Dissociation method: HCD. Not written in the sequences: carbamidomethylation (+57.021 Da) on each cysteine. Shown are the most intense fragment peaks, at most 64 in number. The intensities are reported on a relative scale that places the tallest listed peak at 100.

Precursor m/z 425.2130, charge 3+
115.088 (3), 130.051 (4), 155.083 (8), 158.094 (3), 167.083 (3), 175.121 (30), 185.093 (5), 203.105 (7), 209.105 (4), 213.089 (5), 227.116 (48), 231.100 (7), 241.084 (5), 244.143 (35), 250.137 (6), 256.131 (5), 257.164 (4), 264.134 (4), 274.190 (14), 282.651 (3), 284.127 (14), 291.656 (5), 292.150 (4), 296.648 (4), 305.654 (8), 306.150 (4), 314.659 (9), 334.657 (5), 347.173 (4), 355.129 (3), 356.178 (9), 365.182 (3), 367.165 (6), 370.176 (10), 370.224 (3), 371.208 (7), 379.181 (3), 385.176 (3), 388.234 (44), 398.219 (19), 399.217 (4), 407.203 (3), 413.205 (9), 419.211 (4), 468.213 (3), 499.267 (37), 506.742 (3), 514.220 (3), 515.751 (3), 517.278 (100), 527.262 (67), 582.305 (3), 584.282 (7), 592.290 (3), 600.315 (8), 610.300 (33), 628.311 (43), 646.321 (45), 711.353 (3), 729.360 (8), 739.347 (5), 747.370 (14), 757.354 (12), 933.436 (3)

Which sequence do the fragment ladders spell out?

The precursor has m/z 425.2130 and charge 3+, which gives a neutral mass of 1272.617 Da.

y ladder from the C-terminus, baseline water + proton = 19.018:
y1 175.121: +156.103 = R
y2 274.190: +99.069 = V
y3 388.234: +114.044 = N
y4 517.278: +129.044 = E
y5 646.321: +129.043 = E
y6 747.370: +101.049 = T
y? 933.436: +186.066 = maybe W, or A + D, or E + G; order not shown
Step from the final y ion to the whole peptide (MH+): 340.19 = a gap, left open

Start at 1.007 (a proton) and follow the b series from the N-terminus:
b2 244.143: +243.136 = maybe D + K, or R + S; order not shown
b4 398.219: +154.076 = maybe G + P; order not shown
b5 527.262: +129.043 = E
b6 628.311: +101.049 = T
b7 757.354: +129.043 = E

From b 244.143, y 933.436 and the neutral mass: 97.05 = P
From b 398.219, y 933.436 and the neutral mass: 57.02 = G

Partial sequence: [243.136 Da]PGETEENVR.

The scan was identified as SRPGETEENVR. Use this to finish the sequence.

Gap 243.136 -> SR (243.133)
Calculated mass 1272.606 Da; observed 1272.617 Da.

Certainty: near certain
Interpreted peaks: 155.083 is internal-PG, 158.094 is y1-NH3, 175.121 is y1, 203.105 is internal-ET-CO, 213.089 is internal-ET-H2O, 227.116 is b2-NH3, 231.100 is internal-ET, 244.143 is b2, 250.137 is y4-H2O^2, 257.164 is y2-NH3, 264.134 is b5^2, 274.190 is y2, 284.127 is internal-PGE, 305.654 is b6-H2O^2, 314.659 is b6^2, 365.182 is y6-H2O^2, 370.176 is b7-H2O^2, 370.224 is y3-H2O, 371.208 is y3-NH3, 379.181 is b7^2, 385.176 is internal-PGET, 388.234 is y3, 398.219 is b4, 419.211 is precursor-H2O^3, 499.267 is y4-H2O, 506.742 is y9-H2O^2, 514.220 is internal-PGETE, 515.751 is y9^2, 517.278 is y4, 527.262 is b5, 600.315 is a6, 610.300 is b6-H2O, 628.311 is b6, 646.321 is y5, 729.360 is y6-H2O, 739.347 is b7-H2O, 747.370 is y6, 757.354 is b7, 933.436 is y8